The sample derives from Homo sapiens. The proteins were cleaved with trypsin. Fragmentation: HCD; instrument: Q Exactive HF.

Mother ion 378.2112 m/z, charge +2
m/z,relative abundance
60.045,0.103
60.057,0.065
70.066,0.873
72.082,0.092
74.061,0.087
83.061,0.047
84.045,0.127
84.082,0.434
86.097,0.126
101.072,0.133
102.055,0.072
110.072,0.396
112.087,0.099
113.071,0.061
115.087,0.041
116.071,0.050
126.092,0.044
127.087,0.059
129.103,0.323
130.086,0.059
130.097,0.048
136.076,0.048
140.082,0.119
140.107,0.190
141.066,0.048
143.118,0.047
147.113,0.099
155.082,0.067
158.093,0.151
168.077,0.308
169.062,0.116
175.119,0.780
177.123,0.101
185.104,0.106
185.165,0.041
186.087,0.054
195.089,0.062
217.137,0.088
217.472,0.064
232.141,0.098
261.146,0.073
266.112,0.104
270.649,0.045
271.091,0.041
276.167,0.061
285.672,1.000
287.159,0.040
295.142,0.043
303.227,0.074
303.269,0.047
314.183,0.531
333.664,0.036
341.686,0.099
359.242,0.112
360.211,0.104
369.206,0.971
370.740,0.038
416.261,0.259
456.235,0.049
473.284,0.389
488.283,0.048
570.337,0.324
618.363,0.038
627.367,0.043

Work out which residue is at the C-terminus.
That is arginine (R).

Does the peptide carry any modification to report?
Yes. To be listed: propionylation on K6.

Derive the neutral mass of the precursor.
754.408 Da, obtained as 2 × (m/z − 1.00728).

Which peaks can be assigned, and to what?
* 175.119 = y1 +R
* 359.242 = y2 +K[Propionyl]
* 416.261 = y3 +G
* 473.284 = y4 +G
* 570.337 = y5 +P
* 285.672 = y5(2+)
* 314.183 = y6(2+) +G
* 186.087 = b2 +QG
* 168.077 = b2-18
* 169.062 = b2-17
* 266.112 = b3-17
* 101.072 = a1
* 158.093 = a2
* 369.206 = precursor-18(2+)
* 127.087 = int(GP-28)
* 155.082 = int(GP)
* 70.066 = imm P
* 84.045 = imm Q-17
* 112.087 = imm R-17

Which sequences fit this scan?
QGPGGK[Propionyl]R
Confidence: 90%

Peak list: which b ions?
b2.

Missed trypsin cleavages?
None were missed.

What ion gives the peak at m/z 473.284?
Identity of m/z 473.284: y4 - the last 4 residues (GGKR), charge 1+.